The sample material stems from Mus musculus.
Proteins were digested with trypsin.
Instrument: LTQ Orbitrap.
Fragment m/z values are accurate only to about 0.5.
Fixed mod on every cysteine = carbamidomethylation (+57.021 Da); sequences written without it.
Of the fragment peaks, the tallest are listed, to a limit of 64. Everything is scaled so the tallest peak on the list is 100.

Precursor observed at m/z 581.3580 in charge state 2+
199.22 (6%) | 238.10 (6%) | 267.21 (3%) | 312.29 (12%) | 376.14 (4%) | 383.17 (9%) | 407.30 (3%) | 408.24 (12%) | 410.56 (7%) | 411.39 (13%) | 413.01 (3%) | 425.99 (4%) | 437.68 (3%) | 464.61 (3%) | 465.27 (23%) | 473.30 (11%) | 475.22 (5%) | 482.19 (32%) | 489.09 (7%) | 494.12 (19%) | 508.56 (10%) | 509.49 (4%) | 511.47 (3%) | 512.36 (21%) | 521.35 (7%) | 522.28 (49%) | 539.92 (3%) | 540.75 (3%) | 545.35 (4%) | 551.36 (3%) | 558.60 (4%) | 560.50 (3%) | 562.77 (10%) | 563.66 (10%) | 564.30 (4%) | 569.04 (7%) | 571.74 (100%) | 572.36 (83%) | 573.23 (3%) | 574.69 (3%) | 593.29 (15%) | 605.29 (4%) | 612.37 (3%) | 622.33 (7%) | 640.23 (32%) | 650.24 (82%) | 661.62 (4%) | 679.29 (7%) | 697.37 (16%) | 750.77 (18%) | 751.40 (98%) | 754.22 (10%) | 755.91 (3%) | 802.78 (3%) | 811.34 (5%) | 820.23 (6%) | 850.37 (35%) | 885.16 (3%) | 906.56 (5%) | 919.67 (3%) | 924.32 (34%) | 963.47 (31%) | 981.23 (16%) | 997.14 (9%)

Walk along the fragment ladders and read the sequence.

Precursor record: m/z 581.3580 | charge 2+ | neutral mass 1160.701 Da.

y ladder, starting at 19.018 for water plus a proton, read from the C-terminus:
y(n) 238.10: +219.08 = an unresolved gap
y(n) 408.24: +170.14 = a gap (could be A + V, or G + L/I, in either order)
y(n) 465.27: +57.03 = G
y(n) 522.28: +57.01 = G
y(n) 593.29: +71.01 = A
y(n) 650.24: +56.95 = G
y(n) 751.40: +101.16 = T
y(n) 850.37: +98.97 = V
y(n) 963.47: +113.10 = L/I
Whole peptide (MH+) minus the last y ion: 198.24 = a gap (could be P + T, or V + V, in either order)

b series, N-terminal end first, starting from the mass of a proton (1.007):
b2 199.22: +198.21 = a gap (could be P + T, or V + V, in either order)
b3 312.29: +113.07 = L/I
b4 411.39: +99.10 = V
b5 512.36: +100.97 = T
b(n) 640.23: +127.87 = a gap (could be K/Q, or A + G, in either order)
b(n) 697.37: +57.14 = G
b(n) 754.22: +56.85 = G
b(n) 811.34: +57.12 = G
b(n) 924.32: +112.98 = L/I
Gap from the last b ion to MH+ - H2O: 219.38 = an unresolved gap

That gives [gap 198.21]LVTGAGGGL[gap 219.08]; these steps do not settle the rest. I and L are not distinguished.

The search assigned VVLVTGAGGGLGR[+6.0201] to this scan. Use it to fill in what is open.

- VV: calculated 198.137, observed 198.21
- GR[+6.0201]: calculated 219.143, observed 219.08
Whole peptide: calculated 1160.697 Da, measured 1160.701.

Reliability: 0.99
Annotation: [(238.10, "y2"), (408.24, "y4"), (465.27, "y5"), (522.28, "y6"), (593.29, "y7"), (650.24, "y8"), (751.40, "y9"), (850.37, "y10"), (963.47, "y11"), (482.19, "y11²⁺"), (199.22, "b2"), (312.29, "b3"), (411.39, "b4"), (512.36, "b5"), (640.23, "b7"), (697.37, "b8"), (754.22, "b9"), (811.34, "b10"), (924.32, "b11"), (473.30, "y11-H2O²⁺"), (494.12, "b5-H2O"), (551.36, "b6-H2O"), (622.33, "b7-H2O"), (679.29, "b8-H2O"), (906.56, "b11-H2O"), (383.17, "a4"), (612.37, "a7"), (572.36, "p-H2O²⁺")]